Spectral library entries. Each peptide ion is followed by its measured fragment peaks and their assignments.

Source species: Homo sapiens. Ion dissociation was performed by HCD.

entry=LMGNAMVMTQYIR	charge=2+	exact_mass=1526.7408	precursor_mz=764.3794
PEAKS
m/z 117.998, y 3
m/z 124.113, y 6
m/z 129.102, y 3
m/z 137.117, y 3
m/z 145.467, y 4
m/z 169.134, y 60
m/z 172.072, y 10, assignment int(GN)
m/z 175.120, y 25, assignment y(1)
m/z 198.089, y 5
m/z 211.454, y 4
m/z 217.138, y 46, assignment a(2)
m/z 243.109, y 21, assignment int(GNA)
m/z 244.444, y 5
m/z 245.132, y 8, assignment b(2)
m/z 281.125, y 12
m/z 288.203, y 6, assignment y(2)
m/z 297.250, y 5
m/z 311.174, y 9
m/z 357.125, y 9
m/z 371.175, y 7
m/z 374.150, y 8, assignment int(MGNA)
m/z 399.172, y 10, assignment b(4)-NH3
m/z 429.900, y 5
m/z 442.214, y 21
m/z 451.268, y 9, assignment y(3)
m/z 470.209, y 10, assignment b(5)-NH3
m/z 487.236, y 8, assignment b(5)
m/z 525.030, y 7
m/z 525.253, y 9
m/z 558.041, y 6
m/z 585.572, y 6
m/z 680.376, y 30, assignment y(5)
m/z 701.420, y 13
m/z 811.413, y 93, assignment y(6)
m/z 910.487, y 100, assignment y(7)
m/z 1035.033, y 7
m/z 1041.526, y 81, assignment y(8)
m/z 1112.555, y 26, assignment y(9)
m/z 1151.088, y 7
m/z 1227.601, y 7
m/z 1283.621, y 49, assignment y(11)
How sure: 99%